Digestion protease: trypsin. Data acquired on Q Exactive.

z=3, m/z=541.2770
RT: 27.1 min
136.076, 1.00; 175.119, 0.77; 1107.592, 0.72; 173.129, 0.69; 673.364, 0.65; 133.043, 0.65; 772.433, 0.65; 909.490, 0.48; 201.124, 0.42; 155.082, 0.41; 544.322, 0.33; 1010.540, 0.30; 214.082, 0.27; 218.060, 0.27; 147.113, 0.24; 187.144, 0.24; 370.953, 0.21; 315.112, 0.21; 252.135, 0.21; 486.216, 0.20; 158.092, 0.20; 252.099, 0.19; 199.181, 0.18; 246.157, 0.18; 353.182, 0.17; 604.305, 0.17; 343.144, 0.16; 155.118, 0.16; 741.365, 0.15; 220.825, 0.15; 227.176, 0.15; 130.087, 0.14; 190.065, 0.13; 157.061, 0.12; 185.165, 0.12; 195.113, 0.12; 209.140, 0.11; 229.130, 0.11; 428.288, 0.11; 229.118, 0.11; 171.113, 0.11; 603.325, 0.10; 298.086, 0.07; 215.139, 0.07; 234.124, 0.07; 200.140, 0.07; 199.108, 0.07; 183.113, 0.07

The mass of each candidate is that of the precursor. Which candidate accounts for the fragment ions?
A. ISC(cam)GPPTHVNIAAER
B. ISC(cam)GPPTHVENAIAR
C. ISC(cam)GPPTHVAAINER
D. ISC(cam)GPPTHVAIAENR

B - ISC(cam)GPPTHVENAIAR.

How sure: confident, 99%
Interpreted peaks: [(175.119, "y1"), (1107.592, "y10"), (173.129, "a2"), (673.364, "y6"), (133.043, "immonium C(cam)"), (772.433, "y7"), (909.490, "y8"), (201.124, "b2"), (155.082, "GP internal"), (544.322, "y5"), (1010.540, "y9"), (218.060, "C(cam)G internal"), (315.112, "C(cam)GP internal"), (252.135, "GPP internal"), (158.092, "y1-NH3"), (246.157, "y2"), (353.182, "GPPT internal"), (343.144, "b3-H2O"), (190.065, "C(cam)G-CO internal"), (195.113, "PP internal"), (229.130, "y2-NH3"), (229.118, "VE internal"), (171.113, "PT-CO internal"), (199.108, "PT internal"), (183.113, "b2-H2O")]